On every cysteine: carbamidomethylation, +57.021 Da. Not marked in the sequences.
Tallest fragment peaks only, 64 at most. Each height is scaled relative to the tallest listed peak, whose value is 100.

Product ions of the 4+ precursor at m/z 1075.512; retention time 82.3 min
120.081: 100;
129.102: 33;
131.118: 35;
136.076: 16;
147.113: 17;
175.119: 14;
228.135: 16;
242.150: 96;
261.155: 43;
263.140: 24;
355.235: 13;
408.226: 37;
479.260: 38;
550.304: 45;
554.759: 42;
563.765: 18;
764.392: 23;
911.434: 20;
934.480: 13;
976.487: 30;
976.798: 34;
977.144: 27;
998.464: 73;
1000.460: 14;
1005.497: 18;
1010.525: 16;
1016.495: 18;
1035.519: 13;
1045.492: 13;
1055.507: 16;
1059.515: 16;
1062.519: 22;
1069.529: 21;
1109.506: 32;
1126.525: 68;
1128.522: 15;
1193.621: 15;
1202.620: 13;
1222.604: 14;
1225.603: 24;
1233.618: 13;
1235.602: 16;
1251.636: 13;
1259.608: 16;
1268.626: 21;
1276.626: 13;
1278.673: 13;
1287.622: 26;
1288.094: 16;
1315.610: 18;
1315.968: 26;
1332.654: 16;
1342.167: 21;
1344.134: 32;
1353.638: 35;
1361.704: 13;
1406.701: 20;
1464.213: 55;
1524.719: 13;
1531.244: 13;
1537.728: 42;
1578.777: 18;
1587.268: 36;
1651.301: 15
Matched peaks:
120.081: imm. F
129.102: y1-H2O
147.113: y1
228.135: internal VQ
242.150: b2
261.155: y2
355.235: b3
408.226: y3
479.260: y4
550.304: y5
554.759: y10-H2O++
563.765: y10++
764.392: y7
911.434: y8
976.487: b26+++
998.464: y9
1059.515: precursor-CH4SO++++
1062.519: y10-CH4SO
1109.506: y10-NH3
1126.525: y10
1225.603: y11
1259.608: b23-H2O++
1268.626: b23++
1315.610: y35+++
1342.167: b24++
1406.701: b25++
1464.213: b26++
1537.728: b27++
1578.777: b28-NH3++
1587.268: b28++
1651.301: b29++
Proposed peptides:
- LQIGCVVEDDKVGTDLLEEHITAFEDFVQSM(ox)DVAAFNK [90%]
Theoretical neutral mass: 4298.0399 Da
Explained intensity: 64%
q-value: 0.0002
Protein match: Elongation factor 1-beta (eef1b2, A0A2U9AV55)
Residues: 186-223
Organism: Scophthalmus maximus

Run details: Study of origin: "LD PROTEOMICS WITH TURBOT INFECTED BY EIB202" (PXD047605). Organism of origin: Scophthalmus maximus. The protein sample was treated with trypsin for digestion. Note that the data were acquired on Q Exactive HF with HCD fragmentation.